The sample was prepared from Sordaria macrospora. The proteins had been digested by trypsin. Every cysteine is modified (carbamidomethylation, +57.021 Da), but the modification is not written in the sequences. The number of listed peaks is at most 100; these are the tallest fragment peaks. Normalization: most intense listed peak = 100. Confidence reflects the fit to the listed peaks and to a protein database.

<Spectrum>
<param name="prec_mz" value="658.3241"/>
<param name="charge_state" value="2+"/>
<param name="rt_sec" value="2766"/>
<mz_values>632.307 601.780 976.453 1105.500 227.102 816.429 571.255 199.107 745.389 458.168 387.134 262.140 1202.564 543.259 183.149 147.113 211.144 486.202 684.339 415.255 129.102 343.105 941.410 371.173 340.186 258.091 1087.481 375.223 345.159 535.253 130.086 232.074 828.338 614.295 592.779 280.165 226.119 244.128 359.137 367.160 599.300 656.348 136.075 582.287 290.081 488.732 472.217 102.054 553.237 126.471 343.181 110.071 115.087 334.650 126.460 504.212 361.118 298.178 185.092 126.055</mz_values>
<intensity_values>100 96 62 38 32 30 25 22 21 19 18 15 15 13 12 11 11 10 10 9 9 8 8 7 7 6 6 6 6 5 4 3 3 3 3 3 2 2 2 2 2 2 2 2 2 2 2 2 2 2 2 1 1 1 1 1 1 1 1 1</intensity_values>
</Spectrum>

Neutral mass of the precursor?
A neutral mass of 1314.634 Da follows from (m/z − 1.00728) × 2.

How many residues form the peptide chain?
The peptide has 11 residues.

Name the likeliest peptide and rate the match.
IPECALPCIDK, very high

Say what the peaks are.
  102.054 imm E
  129.102 y1-H2O
  130.086 y1-NH3
  147.113 y1
  183.149 a2
  199.107 internal PE-CO
  211.144 b2
  227.102 internal PE
  232.074 internal CA
  244.128 y2-H2O
  258.091 internal PC
  262.140 y2
  290.081 internal EC
  340.186 b3
  343.105 internal ECA-H2O
  345.159 internal CAL
  361.118 internal ECA
  371.173 internal LPC
  375.223 y3
  387.134 internal PEC
  458.168 internal PECA
  486.202 internal PCID
  488.732 y8^2
  535.253 y4
  543.259 a5
  553.237 b5-H2O
  571.255 b5
  592.779 y10-H2O^2
  601.780 y10^2
  614.295 y5-H2O
  632.307 y5
  684.339 b6
  745.389 y6
  816.429 y7
  941.410 b8
  976.453 y8
  1087.481 y9-H2O
  1105.500 y9
  1202.564 y10

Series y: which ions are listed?
y1, y2, y3, y4, y5, y6, y7, y8, y9 and y10.

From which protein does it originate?
CFEM domain-containing protein (SMACR_09142, A0A8S8ZU62), residues 23 to 33.

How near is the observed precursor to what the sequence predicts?
The mass error is +1.9 ppm, as the calculated m/z is 658.3229.